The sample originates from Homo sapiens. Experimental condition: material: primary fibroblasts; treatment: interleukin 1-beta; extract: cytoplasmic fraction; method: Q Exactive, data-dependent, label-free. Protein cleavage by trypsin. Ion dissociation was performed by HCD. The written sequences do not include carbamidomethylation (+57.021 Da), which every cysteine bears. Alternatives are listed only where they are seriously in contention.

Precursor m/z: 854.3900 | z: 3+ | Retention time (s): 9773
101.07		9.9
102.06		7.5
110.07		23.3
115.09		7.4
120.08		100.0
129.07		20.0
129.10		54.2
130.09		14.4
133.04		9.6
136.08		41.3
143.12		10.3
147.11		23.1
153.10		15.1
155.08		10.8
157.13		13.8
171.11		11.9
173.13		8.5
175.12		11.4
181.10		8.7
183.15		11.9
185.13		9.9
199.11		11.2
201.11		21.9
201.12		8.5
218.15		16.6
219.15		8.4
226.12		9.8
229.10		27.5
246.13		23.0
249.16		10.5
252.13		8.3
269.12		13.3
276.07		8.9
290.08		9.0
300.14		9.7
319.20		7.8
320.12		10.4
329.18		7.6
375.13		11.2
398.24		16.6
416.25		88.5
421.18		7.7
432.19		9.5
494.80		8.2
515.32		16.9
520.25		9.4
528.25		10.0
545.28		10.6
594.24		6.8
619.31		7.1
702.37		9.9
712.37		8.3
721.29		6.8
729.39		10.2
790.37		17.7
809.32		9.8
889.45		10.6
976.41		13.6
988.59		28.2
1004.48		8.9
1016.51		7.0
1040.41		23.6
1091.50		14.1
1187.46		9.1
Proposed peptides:
#1 GADRM[+15.9949]SSFGDFVALSDVCDVPTAK (almost certain, 99%)
Modified residues: oxidation on M5
Chemical formula: C108H169N29O39S2
Share of listed intensity explained: 59%
Protein: Bifunctional purine biosynthesis protein ATIC (ATIC, P31939)
Position in protein: 308-331
Organism: Homo sapiens
Observed mass: 2560.148 Da
Ion assignments:
a2 101.07
immonium F 120.08
b2 129.07
y1-H2O 129.10
y1-NH3 130.09
immonium C(cam) 133.04
internal VA-CO 143.12
y1 147.11
internal AL-CO 157.13
internal VA 171.11
internal PT-H2O 181.10
internal AL 185.13
internal PT 199.11
y2-NH3 201.12
y2 218.15
y5-H2O++ 249.16
internal CD 276.07
y3 319.20
internal FGD 320.12
internal DVC 375.13
y4-H2O 398.24
y4 416.25
y5 515.32
b11++ 594.24
b7 721.29
y7 790.37
y8 889.45
b10-CH4SO 976.41
y9 1004.48
b10 1040.41
y10 1091.50